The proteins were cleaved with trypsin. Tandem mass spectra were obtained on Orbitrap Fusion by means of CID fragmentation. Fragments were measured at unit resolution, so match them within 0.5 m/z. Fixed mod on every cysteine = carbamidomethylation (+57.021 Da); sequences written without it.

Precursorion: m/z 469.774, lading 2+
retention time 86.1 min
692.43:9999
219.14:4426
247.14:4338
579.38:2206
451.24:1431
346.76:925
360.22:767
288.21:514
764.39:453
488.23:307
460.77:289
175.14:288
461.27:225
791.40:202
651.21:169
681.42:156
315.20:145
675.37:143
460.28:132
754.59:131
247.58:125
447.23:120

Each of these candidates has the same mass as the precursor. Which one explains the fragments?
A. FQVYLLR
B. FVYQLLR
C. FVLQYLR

FVLQYLR, labeled C. Ion matches (b and y): 5 for A, 8 for B and 12 for C.

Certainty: almost certain
Marked peaks: y1 175.14, a2 219.14, b2 247.14, y2 288.21, y5²⁺ 346.76, b3 360.22, y3 451.24, parent-H2O²⁺ 460.77, b4 488.23, y4 579.38, y5 692.43, b6 764.39, y6 791.40